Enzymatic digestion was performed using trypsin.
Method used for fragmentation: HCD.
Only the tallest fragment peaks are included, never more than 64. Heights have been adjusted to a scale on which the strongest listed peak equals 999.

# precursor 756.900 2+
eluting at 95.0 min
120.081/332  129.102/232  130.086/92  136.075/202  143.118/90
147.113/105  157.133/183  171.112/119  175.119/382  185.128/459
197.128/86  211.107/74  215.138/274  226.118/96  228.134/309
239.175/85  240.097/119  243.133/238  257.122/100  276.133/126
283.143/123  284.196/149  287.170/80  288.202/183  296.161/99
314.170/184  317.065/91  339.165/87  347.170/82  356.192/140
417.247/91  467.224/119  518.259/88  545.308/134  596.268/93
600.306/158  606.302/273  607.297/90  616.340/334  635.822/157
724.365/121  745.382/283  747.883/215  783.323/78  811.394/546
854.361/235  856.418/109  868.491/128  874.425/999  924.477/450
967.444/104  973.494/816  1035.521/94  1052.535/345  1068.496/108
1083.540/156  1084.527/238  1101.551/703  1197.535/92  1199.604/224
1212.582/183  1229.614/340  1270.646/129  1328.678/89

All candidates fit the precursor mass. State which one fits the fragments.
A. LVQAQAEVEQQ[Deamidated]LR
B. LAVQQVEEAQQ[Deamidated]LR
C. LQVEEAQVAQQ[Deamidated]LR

LAVQQVEEAQQ[Deamidated]LR, choice B.

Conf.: probable
Assignments:
internal AV-CO: 143.118
a2: 157.133
internal AV: 171.112
y1: 175.119
b2: 185.128
internal Q[Deamidated]L-CO: 215.138
internal VQ: 228.134
internal Q[Deamidated]L: 243.133
internal QQ: 257.122
b3: 284.196
y2: 288.202
internal VQQ: 356.192
y3: 417.247
y4: 545.308
y10-H2O^2: 606.302
y5: 616.340
y6: 745.382
y7-H2O: 856.418
y7: 874.425
y8: 973.494
y9-H2O: 1083.540
y9-NH3: 1084.527
y9: 1101.551
y10-NH3: 1212.582
y10: 1229.614
y11: 1328.678